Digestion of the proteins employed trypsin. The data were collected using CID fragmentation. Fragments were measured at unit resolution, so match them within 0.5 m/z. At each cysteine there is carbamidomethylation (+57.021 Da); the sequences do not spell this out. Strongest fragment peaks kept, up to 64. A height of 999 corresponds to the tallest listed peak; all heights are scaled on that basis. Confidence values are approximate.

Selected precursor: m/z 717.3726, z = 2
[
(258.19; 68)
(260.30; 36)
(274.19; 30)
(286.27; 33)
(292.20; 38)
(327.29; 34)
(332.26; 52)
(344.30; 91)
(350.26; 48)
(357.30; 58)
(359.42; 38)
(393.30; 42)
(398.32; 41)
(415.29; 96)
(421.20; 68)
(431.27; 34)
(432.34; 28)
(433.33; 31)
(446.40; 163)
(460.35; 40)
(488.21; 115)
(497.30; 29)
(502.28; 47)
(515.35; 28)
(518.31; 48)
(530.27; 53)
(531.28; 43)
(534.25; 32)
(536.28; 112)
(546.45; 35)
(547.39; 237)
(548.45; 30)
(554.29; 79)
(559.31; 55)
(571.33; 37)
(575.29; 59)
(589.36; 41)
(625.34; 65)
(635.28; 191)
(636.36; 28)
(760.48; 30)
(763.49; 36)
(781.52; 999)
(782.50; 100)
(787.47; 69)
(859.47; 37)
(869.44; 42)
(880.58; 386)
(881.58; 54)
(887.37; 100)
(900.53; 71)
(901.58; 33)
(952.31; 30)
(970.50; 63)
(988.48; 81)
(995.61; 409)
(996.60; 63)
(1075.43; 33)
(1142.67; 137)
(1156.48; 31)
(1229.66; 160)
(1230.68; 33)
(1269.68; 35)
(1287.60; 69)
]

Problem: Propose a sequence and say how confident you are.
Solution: GFSFDVAYTSVLK, 0.99

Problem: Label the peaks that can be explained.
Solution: 260.30 is y2, 274.19 is b3-H2O, 292.20 is b3, 359.42 is y3, 421.20 is b4-H2O, 446.40 is y4, 536.28 is b5-H2O, 547.39 is y5, 548.45 is y5 M+1, 554.29 is b5, 625.34 is a6, 635.28 is b6-H2O, 636.36 is b6-H2O M+1, 763.49 is y7-H2O, 781.52 is y7, 782.50 is y7 M+1, 859.47 is a8, 869.44 is b8-H2O, 880.58 is y8, 881.58 is y8 M+1, 887.37 is b8, 970.50 is b9-H2O, 988.48 is b9, 995.61 is y9, 996.60 is y9 M+1, 1075.43 is b10, 1142.67 is y10, 1229.66 is y11, 1230.68 is y11 M+1, 1269.68 is b12-H2O, 1287.60 is b12

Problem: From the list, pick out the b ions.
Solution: b3, b5, b8, b9, b10 and b12.